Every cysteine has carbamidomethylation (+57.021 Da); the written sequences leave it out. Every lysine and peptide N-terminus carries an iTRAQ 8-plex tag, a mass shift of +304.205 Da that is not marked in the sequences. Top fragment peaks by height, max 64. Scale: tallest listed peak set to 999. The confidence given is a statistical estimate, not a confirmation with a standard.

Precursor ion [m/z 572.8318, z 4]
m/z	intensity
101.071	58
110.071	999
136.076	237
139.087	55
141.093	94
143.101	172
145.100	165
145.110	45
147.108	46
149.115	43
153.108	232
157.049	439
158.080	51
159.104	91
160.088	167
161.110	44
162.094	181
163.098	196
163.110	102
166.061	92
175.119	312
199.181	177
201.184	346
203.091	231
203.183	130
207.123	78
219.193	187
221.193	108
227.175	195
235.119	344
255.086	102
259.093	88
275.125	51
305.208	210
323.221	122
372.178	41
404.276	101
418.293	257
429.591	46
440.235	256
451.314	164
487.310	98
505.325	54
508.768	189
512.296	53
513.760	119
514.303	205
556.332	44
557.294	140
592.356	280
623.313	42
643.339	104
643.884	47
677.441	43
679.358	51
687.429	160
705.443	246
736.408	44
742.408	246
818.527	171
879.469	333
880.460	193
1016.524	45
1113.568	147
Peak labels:
ion	m/z
y1 +R	175.119
y4 +PLE	514.303
y5 +E	643.339
y6 +V	742.408
y7 +H	879.469
y7^2+	440.235
y8 +H	1016.524
y8^2+	508.768
y9 +P	1113.568
y9^2+	557.294
y11^2+ +LM	679.358
b1 +L	418.293
b2 +S	505.325
b3 +S	592.356
b4 +L	705.443
b5 +I	818.527
b2-H2O	487.310
b4-H2O	687.429
internal-LI-CO	199.181
internal-PH-CO	207.123
internal-LI	227.175
internal-PH	235.119
internal-HH	275.125
internal-PHH	372.178
immonium H	110.071
Peptide matches:
  LSSLIILMPHHVEPLER [0.99]
Molecular formula: C97[13C]7H174N27[15N]O27S
Share of listed intensity explained: 51%
Protein's organism: Homo sapiens
Measured neutral mass: 2287.298 Da
Order not shown by the fragments: L7-M8, P14-E16

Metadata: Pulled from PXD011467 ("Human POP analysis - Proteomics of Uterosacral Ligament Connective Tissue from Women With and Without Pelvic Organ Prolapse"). Derived from Homo sapiens. Sample conditions: material: uterosacral ligament connective tissue. The proteins underwent trypsin digestion. Instrument = Q Exactive.